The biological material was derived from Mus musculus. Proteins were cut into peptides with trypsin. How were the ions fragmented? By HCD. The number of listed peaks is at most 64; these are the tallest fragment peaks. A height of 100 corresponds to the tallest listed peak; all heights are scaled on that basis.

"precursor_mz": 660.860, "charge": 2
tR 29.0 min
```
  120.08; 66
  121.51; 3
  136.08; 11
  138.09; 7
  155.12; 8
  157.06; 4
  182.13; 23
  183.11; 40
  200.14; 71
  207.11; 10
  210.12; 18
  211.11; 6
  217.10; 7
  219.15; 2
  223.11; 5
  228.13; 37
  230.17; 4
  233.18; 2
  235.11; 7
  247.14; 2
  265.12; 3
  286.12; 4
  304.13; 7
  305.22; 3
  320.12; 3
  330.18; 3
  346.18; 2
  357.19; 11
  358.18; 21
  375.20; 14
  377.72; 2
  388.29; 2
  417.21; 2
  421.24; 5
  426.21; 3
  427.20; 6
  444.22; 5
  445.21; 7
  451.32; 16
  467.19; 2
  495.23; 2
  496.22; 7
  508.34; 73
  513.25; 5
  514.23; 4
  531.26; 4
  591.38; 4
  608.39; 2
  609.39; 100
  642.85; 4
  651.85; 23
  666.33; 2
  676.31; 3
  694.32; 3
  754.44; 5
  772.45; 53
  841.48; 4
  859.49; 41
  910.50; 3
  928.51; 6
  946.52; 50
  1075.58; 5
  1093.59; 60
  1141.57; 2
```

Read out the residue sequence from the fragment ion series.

Precursor at m/z 660.860 and 2+, hence neutral mass 1319.705 Da.

y series (read from the C-terminus; start 19.018, water plus a proton):
y1 451.32: +432.30 = K(+304.21)
y2 508.34: +57.02 = G
y3 609.39: +101.05 = T
y4 772.45: +163.06 = Y
y5 859.49: +87.04 = S
y6 946.52: +87.03 = S
y7 1093.59: +147.07 = F
Last y ion to MH+: 227.12 = a gap, perhaps A + R, or L/I + N, or Q + V

b series, reading in from the N-terminus, initial value a proton (1.007):
b2 228.13: +227.12 = a gap, perhaps A + R, or L/I + N, or Q + V
b3 375.20: +147.07 = F

From these steps alone: [gap 227.12]FSSYTGK(tmtpro).

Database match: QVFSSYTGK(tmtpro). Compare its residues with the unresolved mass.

Gap 227.12 -> QV (227.127)
Calculated mass 1319.705 Da; observed 1319.705 Da.

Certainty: 99%
Ion assignments:
m/z 120.08: imm F
m/z 136.08: imm Y
m/z 200.14: a2
m/z 207.11: internal-FS-CO
m/z 210.12: b2-H2O
m/z 211.11: b2-NH3
m/z 217.10: internal-FS-H2O
m/z 219.15: internal-VF-CO
m/z 228.13: b2
m/z 235.11: internal-FS
m/z 247.14: internal-VF
m/z 265.12: internal-YT
m/z 305.22: whole tag
m/z 357.19: b3-H2O
m/z 358.18: b3-NH3
m/z 375.20: b3
m/z 377.72: y4-H2O^2+
m/z 421.24: y5-H2O^2+
m/z 444.22: b4-H2O
m/z 445.21: b4-NH3
m/z 451.32: y1
m/z 508.34: y2
m/z 531.26: b5-H2O
m/z 591.38: y3-H2O
m/z 609.39: y3
m/z 651.85: p-H2O^2+
m/z 694.32: b6-H2O
m/z 754.44: y4-H2O
m/z 772.45: y4
m/z 841.48: y5-H2O
m/z 859.49: y5
m/z 928.51: y6-H2O
m/z 946.52: y6
m/z 1075.58: y7-H2O
m/z 1093.59: y7